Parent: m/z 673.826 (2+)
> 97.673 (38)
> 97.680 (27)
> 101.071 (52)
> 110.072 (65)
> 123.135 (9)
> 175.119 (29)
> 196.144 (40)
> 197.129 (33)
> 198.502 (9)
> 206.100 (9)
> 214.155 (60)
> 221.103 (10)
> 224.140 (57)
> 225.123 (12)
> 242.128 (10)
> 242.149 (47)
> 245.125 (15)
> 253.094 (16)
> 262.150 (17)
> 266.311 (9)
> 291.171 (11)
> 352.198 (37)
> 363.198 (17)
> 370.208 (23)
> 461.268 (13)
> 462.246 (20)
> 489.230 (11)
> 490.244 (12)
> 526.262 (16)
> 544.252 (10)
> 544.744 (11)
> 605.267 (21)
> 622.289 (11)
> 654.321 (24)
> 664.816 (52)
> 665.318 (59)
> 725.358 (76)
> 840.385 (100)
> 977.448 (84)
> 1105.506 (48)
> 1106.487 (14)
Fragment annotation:
- 840.39: y7
- 977.45: y8
- 725.36: y6
- 110.07: Imm-H
- 214.16: a2
- 665.32: precursor-NH3 2+
- 224.14: b2-H2O
- 101.07: a1
- 664.82: precursor-H2O 2+
- 1105.51: y9
- 242.15: b2
- 352.20: b3-H2O
- 175.12: y1
- 654.32: y5
- 370.21: b3
- 605.27: b5-NH3
- 262.15: y2
- 363.20: y3
- 526.26: y4
- 253.09: int HD
- 245.13: y2-NH3
- 490.24: b4-NH3
- 225.12: b2-NH3
- 622.29: b5
- 489.23: y8 2+
- 544.74: y9-NH3 2+
- 544.25: y9-H2O 2+
Peptide candidates: {"QLQHDAQYTSR": "99%"}
PTMs: none; Elemental formula: C56H87N19O20; Monoisotopic mass: 1345.6375 Da; Share of listed intensity explained: 80%; Backbone bonds with an ion: 9 of 10; From protein: Uncharacterized protein (LtaPh_0501201, A0A640K9T8); Position in protein: 66-76

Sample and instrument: The study covers Leishmania tarentolae and Trypanosoma cruzi cruzi. The proteins underwent trypsin digestion. Spectra were recorded on Q Exactive using HCD fragmentation.